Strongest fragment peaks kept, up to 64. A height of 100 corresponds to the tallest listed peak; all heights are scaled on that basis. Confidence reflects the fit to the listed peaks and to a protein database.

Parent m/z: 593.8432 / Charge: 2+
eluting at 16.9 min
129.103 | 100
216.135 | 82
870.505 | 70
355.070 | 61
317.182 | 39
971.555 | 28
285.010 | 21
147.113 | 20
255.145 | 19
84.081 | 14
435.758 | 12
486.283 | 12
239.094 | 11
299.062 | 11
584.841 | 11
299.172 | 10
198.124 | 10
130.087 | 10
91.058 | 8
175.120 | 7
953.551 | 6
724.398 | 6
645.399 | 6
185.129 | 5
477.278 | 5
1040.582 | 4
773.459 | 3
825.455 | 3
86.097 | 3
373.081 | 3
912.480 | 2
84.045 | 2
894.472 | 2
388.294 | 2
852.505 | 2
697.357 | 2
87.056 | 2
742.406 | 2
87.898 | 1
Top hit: SKTPQEGALKK
Probability: 99%
Modifications: none
Elemental formula: C51H91N15O17
Calculated mass: 1185.6717 Da
Error: +0.1 ppm
Order taken from the database: S1-K2, E6-A8
Peaks accounted for: immonium E-H2O = 84.05; immonium K-NH3 = 84.08; immonium L/I = 86.10; y1-H2O = 129.10; y1-NH3 = 130.09; y1 = 147.11; int AL = 185.13; b2-H2O = 198.12; b2 = 216.14; b3-H2O = 299.17; b3 = 317.18; y3 = 388.29; y8++ = 435.76; y9-H2O++ = 477.28; y9++ = 486.28; precursor-H2O++ = 584.84; y6 = 645.40; y7 = 773.46; y8-H2O = 852.51; y8 = 870.51; b9-H2O = 894.47; b9 = 912.48; y9-H2O = 953.55; y9 = 971.56; b10 = 1040.58

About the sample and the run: The sample was taken from Mus musculus. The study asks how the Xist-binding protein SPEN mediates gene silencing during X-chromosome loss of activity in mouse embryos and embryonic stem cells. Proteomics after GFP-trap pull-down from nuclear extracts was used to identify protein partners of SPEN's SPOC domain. The sample: material: nuclear extract; extract: GFP-trap immunoprecipitate. For digestion, trypsin was used. Fragment spectra were generated by HCD and measured on Q Exactive HF-X.